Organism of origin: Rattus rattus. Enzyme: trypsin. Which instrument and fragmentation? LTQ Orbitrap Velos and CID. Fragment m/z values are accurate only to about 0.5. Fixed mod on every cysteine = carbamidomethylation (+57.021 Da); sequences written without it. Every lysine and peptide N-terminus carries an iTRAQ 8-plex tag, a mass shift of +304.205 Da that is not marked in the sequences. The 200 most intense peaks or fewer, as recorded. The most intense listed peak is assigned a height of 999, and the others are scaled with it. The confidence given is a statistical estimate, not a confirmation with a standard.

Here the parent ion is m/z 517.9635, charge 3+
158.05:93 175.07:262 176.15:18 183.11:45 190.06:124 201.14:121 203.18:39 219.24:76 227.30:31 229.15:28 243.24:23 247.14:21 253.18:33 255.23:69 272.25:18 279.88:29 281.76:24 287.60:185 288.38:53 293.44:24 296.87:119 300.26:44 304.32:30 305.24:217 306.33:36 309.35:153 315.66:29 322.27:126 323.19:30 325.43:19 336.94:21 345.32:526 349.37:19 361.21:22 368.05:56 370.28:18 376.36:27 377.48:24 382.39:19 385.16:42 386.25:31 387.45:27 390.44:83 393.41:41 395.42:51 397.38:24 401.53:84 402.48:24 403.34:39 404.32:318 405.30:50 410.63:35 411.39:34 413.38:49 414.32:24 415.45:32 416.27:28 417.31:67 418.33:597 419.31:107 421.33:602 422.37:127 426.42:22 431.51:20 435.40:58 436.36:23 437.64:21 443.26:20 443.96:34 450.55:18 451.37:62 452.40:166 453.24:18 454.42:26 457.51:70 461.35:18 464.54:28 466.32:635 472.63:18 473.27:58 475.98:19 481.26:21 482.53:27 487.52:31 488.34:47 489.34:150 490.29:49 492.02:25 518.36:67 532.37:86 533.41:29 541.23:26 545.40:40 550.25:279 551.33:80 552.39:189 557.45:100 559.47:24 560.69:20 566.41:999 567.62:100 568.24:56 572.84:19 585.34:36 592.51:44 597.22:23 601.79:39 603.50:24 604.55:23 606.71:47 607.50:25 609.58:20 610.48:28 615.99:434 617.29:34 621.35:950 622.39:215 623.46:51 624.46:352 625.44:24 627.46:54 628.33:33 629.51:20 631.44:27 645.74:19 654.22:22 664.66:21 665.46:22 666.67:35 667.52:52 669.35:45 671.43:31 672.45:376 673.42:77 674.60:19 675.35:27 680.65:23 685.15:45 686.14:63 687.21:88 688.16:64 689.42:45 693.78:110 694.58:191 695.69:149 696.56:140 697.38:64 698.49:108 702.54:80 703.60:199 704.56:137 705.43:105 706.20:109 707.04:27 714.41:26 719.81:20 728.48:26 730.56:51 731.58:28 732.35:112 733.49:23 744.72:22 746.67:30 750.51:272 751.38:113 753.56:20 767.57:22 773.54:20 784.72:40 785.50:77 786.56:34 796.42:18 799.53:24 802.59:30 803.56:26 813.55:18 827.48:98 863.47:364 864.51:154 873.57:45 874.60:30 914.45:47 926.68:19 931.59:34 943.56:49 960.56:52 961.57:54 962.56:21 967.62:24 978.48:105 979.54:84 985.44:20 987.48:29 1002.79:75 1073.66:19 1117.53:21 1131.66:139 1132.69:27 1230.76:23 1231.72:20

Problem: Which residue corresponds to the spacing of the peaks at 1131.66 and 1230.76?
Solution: The spacing comes out at 99.10. That corresponds to valine (V), residue mass 99.07.

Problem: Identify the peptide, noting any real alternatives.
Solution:
#1 IRDLEAEVFR - 0.99

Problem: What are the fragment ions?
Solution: 175.07 y1+, 322.27 y2+, 421.33 y3+, 550.25 y4+, 621.35 y5+, 750.51 y6+, 863.47 y7+, 978.48 y8+, 418.33 b1+, 345.32 b3++, 802.59 b4+, 931.59 b5+, 466.32 b5++, 1131.66 b7+, 566.41 b7++, 1230.76 b8+, 615.99 b8++, 158.05 y1-NH3+, 305.24 y2-NH3+, 532.37 y4-H2O+, 672.45 b3-NH3+, 390.44 a1+, 557.45 b7-H2O++ or b2-NH3+, 419.31 b1+ isotope, 422.37 y3+ isotope, 533.41 y4-H2O+ isotope, 551.33 y4+ isotope, 622.39 y5+ isotope, 673.42 b3-NH3+ isotope, 751.38 y6+ isotope, 864.51 y7+ isotope, 979.54 y8+ isotope, 1132.69 b7+ isotope, 1231.72 b8+ isotope

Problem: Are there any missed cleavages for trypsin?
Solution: Missed after R2; count 1.

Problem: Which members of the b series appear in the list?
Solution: b1, b3, b4, b5, b7 and b8.

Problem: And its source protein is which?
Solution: Neurabin-1 (Ppp1r9a, O35867, Rattus norvegicus), residues 811 to 820.

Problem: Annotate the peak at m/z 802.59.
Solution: The peak at m/z 802.59 comes from b4+, that is, the first 4 residues (IRDL), charge 1+.